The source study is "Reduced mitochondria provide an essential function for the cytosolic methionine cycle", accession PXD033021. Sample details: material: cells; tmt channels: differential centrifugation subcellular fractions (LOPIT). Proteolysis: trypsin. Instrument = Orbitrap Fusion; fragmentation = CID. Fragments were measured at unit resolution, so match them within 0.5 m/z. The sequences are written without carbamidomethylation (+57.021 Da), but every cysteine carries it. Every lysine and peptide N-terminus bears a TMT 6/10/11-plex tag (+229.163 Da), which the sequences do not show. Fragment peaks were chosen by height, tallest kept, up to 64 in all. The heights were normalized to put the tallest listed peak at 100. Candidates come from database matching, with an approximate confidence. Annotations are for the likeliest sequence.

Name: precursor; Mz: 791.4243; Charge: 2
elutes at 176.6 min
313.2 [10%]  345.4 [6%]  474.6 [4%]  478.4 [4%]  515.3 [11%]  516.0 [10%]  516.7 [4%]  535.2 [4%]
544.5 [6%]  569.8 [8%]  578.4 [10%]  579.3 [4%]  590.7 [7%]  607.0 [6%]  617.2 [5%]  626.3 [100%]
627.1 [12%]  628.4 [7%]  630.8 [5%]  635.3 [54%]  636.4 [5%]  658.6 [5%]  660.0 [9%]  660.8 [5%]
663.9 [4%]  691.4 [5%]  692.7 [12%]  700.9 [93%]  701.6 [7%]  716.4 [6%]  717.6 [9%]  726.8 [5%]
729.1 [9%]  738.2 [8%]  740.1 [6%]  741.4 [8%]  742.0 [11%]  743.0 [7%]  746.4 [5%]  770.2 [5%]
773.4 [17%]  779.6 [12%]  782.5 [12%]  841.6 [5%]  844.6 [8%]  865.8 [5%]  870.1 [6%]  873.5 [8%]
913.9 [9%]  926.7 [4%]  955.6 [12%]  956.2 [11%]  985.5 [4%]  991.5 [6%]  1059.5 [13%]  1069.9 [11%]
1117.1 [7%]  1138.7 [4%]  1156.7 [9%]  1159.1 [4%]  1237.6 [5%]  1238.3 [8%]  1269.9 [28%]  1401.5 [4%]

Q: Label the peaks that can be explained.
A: 313.2 [y2 +MY]; 627.1 [y5 +NSL]; 1237.6 [y11]; 515.3 [b3 +DGL]; 628.4 [b4 +L]; 741.4 [b5 +L]; 955.6 [b7 +DV]; 1069.9 [b8 +N]; 1156.7 [b9 +S]; 1269.9 [b10 +L]; 1138.7 [b9-H2O]; 782.5 [precursor-H2O²⁺]

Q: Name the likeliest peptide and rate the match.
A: DGLLLDVNSLMY
Posterior probability: 99%

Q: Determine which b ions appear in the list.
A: b3, b4, b5, b7, b8, b9 and b10.

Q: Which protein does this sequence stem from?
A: SPFH domain/Band 7 family protein (PAPYR_3685, A0ABQ8UNB1), residues 107 to 118.